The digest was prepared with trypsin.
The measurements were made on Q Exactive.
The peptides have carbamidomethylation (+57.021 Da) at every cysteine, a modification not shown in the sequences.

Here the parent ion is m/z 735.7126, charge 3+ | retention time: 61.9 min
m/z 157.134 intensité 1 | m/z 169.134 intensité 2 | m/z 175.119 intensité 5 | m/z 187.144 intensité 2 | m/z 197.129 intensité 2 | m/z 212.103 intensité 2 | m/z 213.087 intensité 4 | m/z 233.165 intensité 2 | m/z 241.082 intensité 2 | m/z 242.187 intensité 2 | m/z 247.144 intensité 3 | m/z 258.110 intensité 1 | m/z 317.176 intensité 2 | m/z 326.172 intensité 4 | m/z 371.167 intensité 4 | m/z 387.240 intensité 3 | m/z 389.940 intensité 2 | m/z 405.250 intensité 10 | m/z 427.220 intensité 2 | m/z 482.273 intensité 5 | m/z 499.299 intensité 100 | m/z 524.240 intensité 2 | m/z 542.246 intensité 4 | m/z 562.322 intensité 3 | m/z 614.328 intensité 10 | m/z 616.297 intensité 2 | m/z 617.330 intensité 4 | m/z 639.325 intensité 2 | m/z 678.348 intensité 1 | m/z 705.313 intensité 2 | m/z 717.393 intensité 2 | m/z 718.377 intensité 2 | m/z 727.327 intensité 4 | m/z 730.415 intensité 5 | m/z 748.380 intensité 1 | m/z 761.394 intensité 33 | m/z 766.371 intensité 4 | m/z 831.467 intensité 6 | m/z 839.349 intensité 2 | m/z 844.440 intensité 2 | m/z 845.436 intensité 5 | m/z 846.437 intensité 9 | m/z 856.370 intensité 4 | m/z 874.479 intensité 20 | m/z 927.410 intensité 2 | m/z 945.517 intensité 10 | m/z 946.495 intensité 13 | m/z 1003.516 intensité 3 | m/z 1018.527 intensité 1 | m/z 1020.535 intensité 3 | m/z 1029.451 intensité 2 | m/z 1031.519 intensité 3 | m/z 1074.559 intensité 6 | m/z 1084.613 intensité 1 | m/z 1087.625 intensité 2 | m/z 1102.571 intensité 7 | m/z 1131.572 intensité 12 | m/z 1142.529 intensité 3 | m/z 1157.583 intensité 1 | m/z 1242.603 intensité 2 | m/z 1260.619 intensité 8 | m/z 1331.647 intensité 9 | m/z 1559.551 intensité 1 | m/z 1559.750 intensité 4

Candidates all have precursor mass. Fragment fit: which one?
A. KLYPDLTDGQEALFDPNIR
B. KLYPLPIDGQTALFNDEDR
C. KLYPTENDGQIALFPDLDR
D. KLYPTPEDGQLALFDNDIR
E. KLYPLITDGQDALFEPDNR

Best fit: A

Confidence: 0.99
Annotation:
m/z 175.119: y1 +R
m/z 499.299: y4 +PNI
m/z 614.328: y5 +D
m/z 761.394: y6 +F
m/z 874.479: y7 +L
m/z 945.517: y8 +A
m/z 1074.559: y9 +E
m/z 242.187: b2 +KL
m/z 405.250: b3 +Y
m/z 617.330: b5 +PD
m/z 730.415: b6 +L
m/z 831.467: b7 +T
m/z 946.495: b8 +D
m/z 1003.516: b9 +G
m/z 1131.572: b10 +Q
m/z 1260.619: b11 +E
m/z 1331.647: b12 +A
m/z 482.273: y4-NH3
m/z 387.240: b3-H2O
m/z 1242.603: b11-H2O
m/z 212.103: internal PN
m/z 213.087: internal PD
m/z 258.110: internal QE
m/z 326.172: internal PDL
m/z 427.220: internal PDLT
m/z 542.246: internal PDLTD